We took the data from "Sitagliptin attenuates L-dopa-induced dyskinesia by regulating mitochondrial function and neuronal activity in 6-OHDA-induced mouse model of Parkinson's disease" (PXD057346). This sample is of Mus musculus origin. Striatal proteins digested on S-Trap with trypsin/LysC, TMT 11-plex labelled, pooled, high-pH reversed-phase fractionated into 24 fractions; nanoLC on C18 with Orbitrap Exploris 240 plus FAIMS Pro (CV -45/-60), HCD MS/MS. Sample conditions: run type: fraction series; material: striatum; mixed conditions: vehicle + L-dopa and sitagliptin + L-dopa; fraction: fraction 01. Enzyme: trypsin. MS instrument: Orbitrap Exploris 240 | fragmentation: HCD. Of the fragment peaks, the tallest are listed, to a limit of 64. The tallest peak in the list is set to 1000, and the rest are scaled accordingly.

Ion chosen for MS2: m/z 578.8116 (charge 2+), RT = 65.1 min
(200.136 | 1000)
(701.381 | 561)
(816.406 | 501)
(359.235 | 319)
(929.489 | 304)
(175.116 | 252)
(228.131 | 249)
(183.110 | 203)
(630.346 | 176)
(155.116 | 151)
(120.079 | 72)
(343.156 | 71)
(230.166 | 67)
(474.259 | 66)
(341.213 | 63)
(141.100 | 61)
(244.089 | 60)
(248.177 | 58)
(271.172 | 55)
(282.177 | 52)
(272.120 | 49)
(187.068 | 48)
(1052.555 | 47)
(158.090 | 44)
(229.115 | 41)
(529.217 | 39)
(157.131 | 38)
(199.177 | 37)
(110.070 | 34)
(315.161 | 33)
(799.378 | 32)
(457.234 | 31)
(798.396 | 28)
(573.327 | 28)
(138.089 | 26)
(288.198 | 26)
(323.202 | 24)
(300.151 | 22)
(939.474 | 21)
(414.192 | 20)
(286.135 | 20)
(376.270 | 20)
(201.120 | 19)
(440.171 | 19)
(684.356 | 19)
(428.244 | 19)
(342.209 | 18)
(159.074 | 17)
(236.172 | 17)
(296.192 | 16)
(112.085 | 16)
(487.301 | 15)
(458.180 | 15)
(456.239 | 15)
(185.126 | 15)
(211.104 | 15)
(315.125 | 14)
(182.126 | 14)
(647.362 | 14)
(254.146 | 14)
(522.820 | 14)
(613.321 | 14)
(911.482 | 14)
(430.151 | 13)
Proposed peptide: (+42.01)-GTAALGAELGVR
Assignment confidence: favoured, 70%
Runners-up: (+42.01)-GTAALAGELGVR, outside chance, 15%
These differ by one swap of neighbours.
Assigned peaks (first sequence): y1 175.116, y5 573.327, y7 701.381, b3 272.120, b4 343.156, b5 456.239, y1-NH3 158.090, y7-NH3 684.356, a4 315.161, a5 428.244, Imm-R-NH3 112.085